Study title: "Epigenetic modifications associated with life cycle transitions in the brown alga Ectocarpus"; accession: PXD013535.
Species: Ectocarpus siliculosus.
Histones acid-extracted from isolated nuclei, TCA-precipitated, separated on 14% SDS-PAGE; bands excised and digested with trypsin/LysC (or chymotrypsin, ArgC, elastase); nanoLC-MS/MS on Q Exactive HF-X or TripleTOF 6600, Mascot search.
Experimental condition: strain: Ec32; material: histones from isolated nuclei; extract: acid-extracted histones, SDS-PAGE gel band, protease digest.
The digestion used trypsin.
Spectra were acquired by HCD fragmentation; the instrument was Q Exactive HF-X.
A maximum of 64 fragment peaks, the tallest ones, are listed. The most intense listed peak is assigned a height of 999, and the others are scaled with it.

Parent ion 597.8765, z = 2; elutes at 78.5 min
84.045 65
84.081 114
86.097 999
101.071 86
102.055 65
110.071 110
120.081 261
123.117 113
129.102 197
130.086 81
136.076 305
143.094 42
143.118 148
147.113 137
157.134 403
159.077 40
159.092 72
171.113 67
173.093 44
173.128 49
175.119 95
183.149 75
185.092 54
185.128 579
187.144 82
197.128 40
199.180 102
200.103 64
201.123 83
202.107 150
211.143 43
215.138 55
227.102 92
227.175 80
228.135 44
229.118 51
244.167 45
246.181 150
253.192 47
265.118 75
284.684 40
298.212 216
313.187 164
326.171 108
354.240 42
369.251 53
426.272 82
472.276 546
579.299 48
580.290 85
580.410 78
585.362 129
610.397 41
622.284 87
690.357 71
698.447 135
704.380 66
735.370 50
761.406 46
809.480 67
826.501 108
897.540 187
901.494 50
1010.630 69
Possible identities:
1. ALLAQLLPEVK (99%)
Modified residues: none
Molecular formula: C56H99N13O15
Monoisotopic mass: 1193.7384 Da
Backbone bonds with an ion: 8 of 10
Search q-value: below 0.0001
Organism: Ectocarpus siliculosus
Measured neutral mass: 1193.738 Da
Residues the ladder does not order: A1-L2, P8-E9
Identified fragments: y1 = 147.113; y2 = 246.181; y4 = 472.276; y5 = 585.362; y6 = 698.447; y7 = 826.501; y8 = 897.540; y9 = 1010.630; b2 = 185.128; b3 = 298.212; b4 = 369.251; b6 = 610.397; y1-H2O = 129.102; y1-NH3 = 130.086; y7-NH3 = 809.480; a2 = 157.134; internal-LP-CO = 183.149; internal-LL-CO = 199.180; internal-AQ = 200.103; internal-EV-CO = 201.123; internal-LP = 211.143; internal-PE = 227.102; internal-LL = 227.175; internal-EV = 229.118; internal-LAQ = 313.187; internal-PEV = 326.171; internal-LLAQ = 426.272; imm E-H2O = 84.045; imm K-NH3 = 84.081; imm L/I = 86.097; imm Q = 101.071; imm E = 102.055